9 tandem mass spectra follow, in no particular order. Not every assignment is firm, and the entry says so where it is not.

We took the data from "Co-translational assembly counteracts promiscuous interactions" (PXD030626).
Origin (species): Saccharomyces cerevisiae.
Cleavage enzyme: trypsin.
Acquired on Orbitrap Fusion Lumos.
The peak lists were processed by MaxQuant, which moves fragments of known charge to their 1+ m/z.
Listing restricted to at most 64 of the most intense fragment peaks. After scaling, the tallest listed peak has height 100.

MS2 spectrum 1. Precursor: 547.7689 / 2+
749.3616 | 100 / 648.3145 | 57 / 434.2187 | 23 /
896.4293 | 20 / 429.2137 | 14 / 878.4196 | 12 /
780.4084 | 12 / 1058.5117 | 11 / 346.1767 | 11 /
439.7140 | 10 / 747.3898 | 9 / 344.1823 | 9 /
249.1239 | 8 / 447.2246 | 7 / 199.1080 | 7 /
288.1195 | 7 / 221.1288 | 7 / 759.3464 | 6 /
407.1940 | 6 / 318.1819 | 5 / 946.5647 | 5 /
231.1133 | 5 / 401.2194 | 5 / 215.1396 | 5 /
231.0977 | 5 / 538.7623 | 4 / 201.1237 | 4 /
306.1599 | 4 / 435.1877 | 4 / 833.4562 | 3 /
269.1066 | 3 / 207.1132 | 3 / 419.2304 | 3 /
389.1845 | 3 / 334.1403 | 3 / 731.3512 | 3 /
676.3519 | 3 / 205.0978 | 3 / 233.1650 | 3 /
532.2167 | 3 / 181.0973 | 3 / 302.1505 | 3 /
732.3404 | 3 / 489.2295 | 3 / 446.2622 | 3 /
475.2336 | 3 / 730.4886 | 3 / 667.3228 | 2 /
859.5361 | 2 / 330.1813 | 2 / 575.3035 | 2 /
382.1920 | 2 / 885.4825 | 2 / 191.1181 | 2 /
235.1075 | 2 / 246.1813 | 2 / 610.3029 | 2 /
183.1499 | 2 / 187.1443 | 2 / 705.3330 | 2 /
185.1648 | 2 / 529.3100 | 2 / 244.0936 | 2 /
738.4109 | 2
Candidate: unknown

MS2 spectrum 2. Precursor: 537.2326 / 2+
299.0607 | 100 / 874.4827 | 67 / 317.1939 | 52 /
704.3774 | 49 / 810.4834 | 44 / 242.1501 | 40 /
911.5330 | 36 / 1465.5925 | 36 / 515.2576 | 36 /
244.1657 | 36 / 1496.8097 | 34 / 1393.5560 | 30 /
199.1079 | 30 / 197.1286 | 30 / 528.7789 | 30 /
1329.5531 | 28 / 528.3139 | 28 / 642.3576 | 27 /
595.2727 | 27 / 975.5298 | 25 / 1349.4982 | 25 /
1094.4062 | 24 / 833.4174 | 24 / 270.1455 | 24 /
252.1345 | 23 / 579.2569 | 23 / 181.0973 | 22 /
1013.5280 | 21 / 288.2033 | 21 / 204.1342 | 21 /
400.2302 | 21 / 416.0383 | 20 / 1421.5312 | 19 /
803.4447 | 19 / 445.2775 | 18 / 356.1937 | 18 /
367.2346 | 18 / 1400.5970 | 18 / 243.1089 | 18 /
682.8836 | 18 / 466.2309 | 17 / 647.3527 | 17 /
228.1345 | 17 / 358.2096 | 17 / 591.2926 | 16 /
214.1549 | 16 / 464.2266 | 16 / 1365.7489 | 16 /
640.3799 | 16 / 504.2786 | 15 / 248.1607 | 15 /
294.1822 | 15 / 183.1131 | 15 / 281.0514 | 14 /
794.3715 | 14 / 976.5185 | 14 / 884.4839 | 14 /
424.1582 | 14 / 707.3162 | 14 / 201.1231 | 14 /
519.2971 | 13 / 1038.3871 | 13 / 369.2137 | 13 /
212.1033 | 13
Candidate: no peptide assigned

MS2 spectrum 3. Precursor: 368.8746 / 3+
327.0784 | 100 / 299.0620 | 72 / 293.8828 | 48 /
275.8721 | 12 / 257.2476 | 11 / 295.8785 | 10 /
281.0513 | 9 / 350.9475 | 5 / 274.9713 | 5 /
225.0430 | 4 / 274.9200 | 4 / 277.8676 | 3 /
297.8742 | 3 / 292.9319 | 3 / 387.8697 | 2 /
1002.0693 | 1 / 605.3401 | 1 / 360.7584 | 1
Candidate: none found

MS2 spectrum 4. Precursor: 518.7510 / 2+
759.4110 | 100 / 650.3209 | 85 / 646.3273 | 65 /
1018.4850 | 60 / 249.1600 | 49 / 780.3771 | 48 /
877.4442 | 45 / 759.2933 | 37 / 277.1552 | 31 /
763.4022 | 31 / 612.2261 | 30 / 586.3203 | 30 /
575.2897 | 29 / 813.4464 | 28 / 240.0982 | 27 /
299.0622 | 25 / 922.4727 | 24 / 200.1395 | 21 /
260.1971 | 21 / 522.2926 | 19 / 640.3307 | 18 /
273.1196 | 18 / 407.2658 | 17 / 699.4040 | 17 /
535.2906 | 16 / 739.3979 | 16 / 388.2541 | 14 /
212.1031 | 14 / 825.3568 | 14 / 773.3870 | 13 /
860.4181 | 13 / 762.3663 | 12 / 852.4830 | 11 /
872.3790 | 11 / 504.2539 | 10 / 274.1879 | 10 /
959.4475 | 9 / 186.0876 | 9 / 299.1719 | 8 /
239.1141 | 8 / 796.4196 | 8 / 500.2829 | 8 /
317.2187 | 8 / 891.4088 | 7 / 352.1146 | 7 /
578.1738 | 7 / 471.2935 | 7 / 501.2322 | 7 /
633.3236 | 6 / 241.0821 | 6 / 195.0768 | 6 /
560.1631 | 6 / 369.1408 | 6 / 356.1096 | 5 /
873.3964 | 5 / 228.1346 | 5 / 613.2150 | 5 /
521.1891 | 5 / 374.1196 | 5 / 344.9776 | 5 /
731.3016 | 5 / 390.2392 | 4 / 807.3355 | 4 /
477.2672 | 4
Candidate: QQEEDFIK (confidence 90%)
Ions assigned: 239.1141: b2-H2O+ | 240.0982: b2-NH3+ | 260.1971: y2+ | 356.1096: int EED-H2O | 369.1408: b3-NH3+ | 374.1196: int EED | 390.2392: y3-NH3+ | 407.2658: y3+ | 521.1891: int EEDF | 522.2926: y4+ | 612.2261: b5-H2O+ | 613.2150: b5-NH3+ | 633.3236: y5-H2O+ | 759.2933: b6-H2O+ | 762.3663: y6-H2O+ | 780.3771: y6+ | 872.3790: b7-H2O+ | 891.4088: y7-NH3+

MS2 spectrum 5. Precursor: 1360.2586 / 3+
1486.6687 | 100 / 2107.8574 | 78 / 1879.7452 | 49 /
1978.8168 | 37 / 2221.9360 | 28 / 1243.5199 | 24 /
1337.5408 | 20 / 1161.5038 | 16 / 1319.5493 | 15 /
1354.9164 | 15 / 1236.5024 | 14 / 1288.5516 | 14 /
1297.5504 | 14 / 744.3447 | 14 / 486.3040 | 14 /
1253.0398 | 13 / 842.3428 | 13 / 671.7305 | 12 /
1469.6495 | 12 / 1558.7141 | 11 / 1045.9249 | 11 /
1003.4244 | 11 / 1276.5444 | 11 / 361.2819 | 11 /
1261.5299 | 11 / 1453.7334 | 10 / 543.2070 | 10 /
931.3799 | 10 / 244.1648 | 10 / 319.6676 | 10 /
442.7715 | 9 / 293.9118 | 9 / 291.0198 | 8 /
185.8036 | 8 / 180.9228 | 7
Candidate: GNGSSSHGSAHEQTPESNDVEIEATAPIDDNTDDDNKPK (confidence 90%)
Ions assigned: 244.1648: y2+ | 486.3040: y4+ | 543.2070: int PESND | 842.3428: b10+ | 931.3799: b19-H2O++ | 1045.9249: b21-NH3++ | 1161.5038: y10+ | 1236.5024: b13+ | 1261.5299: b25++ | 1288.5516: b26-NH3++ | 1319.5493: b14-H2O+ | 1337.5408: b14+ | 1469.6495: y13-NH3+ | 1486.6687: y13+ | 1879.7452: b19+ | 1978.8168: b20+ | 2107.8574: b21+

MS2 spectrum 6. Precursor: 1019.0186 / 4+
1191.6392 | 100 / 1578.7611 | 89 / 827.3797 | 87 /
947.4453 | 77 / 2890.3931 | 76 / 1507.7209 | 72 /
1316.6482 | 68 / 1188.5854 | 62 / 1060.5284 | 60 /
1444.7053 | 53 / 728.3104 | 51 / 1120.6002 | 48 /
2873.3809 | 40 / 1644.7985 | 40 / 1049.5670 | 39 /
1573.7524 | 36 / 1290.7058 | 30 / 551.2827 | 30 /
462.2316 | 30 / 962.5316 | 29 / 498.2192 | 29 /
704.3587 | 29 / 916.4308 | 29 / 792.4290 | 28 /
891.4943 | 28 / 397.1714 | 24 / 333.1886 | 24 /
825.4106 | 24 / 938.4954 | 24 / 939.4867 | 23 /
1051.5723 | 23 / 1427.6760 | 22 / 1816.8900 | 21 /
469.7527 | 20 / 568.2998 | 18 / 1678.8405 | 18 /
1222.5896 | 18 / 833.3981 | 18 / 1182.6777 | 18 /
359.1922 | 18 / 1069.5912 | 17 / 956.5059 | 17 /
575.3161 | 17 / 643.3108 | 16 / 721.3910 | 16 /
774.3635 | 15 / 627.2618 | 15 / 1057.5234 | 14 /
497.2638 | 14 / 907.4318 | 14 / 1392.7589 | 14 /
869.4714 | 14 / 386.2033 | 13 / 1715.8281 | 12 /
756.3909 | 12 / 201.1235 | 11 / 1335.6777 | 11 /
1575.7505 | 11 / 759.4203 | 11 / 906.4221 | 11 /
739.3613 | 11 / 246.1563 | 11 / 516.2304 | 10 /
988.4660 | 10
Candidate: LEQSNALLSLLPSSSGSASISTLTAAEQQQLNEEIESAR (confidence 99%)
Ions assigned: 201.1235: int LS | 246.1563: y2+ | 333.1886: y3+ | 359.1922: int SASI | 386.2033: int SNAL | 462.2316: y4+ | 575.3161: y5+ | 643.3108: b6+ | 704.3587: y6+ | 739.3613: b7-NH3+ | 756.3909: b7+ | 833.3981: y7+ | 869.4714: b8+ | 938.4954: b9-H2O+ | 939.4867: b9-NH3+ | 947.4453: y8+ | 956.5059: b9+ | 1051.5723: b10-H2O+ | 1060.5284: y9+ | 1069.5912: b10+ | 1182.6777: b11+ | 1188.5854: y10+ | 1316.6482: y11+ | 1427.6760: y12-NH3+ | 1444.7053: y12+ | 1573.7524: y13+ | 1644.7985: y14+ | 1715.8281: y15+ | 2873.3809: y28-H2O+

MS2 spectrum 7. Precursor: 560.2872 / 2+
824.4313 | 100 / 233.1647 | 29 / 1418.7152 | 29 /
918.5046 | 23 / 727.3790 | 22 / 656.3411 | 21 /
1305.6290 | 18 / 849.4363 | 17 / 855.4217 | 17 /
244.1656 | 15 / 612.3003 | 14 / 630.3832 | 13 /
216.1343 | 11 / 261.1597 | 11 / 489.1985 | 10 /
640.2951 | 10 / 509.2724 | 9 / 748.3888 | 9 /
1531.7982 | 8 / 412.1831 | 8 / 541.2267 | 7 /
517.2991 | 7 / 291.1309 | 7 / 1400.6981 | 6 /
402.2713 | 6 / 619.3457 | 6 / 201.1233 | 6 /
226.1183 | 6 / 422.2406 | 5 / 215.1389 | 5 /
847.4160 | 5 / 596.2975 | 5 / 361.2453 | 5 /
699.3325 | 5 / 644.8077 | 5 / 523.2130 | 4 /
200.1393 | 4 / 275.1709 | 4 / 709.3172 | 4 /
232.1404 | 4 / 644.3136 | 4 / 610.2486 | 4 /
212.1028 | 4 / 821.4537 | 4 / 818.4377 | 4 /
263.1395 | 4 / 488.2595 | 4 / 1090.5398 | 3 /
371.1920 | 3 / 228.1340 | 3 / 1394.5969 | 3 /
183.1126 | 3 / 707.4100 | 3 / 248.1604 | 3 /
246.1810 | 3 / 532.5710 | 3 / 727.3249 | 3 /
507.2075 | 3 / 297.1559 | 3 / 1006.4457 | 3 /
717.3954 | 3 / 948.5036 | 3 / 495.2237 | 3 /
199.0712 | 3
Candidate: GNVTEFEVPK (confidence 90%)
Ions assigned: 244.1656: y2+ | 619.3457: y5+ | 748.3888: y6+ | 849.4363: y7+ | 948.5036: y8+

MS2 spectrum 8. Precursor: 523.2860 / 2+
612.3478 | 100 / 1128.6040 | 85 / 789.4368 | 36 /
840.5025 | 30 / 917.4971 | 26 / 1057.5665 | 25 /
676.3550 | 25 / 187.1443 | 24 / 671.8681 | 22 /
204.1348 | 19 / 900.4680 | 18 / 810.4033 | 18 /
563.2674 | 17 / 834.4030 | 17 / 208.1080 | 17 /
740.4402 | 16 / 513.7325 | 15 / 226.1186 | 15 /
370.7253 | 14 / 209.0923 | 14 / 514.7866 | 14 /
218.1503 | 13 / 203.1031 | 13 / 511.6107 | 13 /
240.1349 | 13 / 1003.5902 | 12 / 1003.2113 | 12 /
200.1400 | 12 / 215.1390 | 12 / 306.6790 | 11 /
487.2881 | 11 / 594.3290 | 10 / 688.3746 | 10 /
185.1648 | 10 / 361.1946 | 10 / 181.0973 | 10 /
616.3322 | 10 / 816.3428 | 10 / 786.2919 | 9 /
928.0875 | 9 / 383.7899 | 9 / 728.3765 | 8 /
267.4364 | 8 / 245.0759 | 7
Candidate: no confident match

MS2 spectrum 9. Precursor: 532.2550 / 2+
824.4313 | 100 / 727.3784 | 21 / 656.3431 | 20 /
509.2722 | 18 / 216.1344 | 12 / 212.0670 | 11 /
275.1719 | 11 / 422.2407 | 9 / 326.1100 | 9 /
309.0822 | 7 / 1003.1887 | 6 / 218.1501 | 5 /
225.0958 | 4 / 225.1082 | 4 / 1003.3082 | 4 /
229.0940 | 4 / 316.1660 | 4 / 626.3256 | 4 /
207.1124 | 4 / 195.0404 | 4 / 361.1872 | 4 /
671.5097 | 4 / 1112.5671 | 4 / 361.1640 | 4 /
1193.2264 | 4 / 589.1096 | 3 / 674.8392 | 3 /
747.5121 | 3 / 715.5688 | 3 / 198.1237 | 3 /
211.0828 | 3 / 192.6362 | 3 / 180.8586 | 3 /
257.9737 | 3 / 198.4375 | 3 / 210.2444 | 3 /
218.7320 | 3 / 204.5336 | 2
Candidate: unknown